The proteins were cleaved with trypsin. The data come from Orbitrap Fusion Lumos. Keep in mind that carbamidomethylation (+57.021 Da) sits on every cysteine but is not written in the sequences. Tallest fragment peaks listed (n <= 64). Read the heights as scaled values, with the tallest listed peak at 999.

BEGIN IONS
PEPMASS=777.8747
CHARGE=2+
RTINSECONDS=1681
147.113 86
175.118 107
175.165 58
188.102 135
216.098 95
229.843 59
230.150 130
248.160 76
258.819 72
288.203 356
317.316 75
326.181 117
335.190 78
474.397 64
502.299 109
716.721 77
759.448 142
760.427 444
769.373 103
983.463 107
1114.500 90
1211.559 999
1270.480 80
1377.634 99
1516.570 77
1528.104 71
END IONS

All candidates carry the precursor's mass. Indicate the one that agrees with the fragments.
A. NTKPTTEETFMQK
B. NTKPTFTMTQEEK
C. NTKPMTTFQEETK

It is C, NTKPMTTFQEETK. Counting the matched b and y ions gives 4 for A, 4 for B and 6 for C.

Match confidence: 0.99
Assigned peaks: 1211.559: y10, 188.102: a2, 230.150: y2-H2O, 326.181: b3-H2O, 983.463: y8, 216.098: b2, 1114.500: y9, 147.113: y1, 248.160: y2